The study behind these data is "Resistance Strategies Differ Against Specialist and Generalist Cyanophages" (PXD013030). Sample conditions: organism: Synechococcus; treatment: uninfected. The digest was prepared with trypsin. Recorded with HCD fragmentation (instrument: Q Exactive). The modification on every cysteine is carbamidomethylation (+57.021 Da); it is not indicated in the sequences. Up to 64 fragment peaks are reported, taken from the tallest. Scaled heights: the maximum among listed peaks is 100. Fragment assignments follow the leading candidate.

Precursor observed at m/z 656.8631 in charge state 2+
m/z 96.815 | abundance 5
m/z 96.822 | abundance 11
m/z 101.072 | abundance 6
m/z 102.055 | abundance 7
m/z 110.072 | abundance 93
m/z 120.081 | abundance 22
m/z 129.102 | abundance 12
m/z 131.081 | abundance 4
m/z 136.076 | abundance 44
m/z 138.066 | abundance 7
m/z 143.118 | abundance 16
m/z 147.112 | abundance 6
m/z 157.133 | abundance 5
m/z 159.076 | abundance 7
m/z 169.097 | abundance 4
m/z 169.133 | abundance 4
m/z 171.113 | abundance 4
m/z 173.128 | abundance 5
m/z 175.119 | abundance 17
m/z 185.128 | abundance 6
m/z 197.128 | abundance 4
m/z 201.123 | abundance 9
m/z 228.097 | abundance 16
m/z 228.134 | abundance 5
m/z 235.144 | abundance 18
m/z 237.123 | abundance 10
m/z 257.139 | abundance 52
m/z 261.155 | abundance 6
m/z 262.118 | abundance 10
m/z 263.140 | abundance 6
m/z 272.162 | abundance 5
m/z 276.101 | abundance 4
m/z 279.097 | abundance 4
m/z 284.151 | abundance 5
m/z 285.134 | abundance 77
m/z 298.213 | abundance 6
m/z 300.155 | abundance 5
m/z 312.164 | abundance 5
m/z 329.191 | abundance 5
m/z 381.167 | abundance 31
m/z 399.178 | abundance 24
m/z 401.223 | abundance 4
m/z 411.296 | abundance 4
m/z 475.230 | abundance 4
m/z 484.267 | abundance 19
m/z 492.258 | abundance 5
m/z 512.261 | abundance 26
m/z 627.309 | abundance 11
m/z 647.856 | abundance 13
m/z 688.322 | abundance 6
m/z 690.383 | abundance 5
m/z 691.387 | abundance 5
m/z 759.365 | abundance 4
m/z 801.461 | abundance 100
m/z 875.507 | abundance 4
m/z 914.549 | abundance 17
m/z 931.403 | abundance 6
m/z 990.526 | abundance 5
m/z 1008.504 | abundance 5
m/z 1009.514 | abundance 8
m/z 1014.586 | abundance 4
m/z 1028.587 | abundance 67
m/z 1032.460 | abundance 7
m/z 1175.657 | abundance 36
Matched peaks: imm(H) (110.07) | imm(F) (120.08) | imm(Y) (136.08) | int PV-CO (169.13) | y1 (175.12) | int PV (197.13) | int NI (228.13) | a2 (257.14) | int FN (262.12) | b2 (285.13) | y3-NH3 (312.16) | y3 (329.19) | b3-H2O (381.17) | b3 (399.18) | y4-NH3 (475.23) | a4 (484.27) | y4 (492.26) | b4 (512.26) | precursor-H2O^2 (647.86) | y7 (801.46) | y8 (914.55) | y9 (1028.59) | y10 (1175.66)
Leading candidate: HFNIPVIYGPR (confident, 99%)
PTMs: none
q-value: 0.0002
Residues the ladder does not order: P5-I7, G9-P10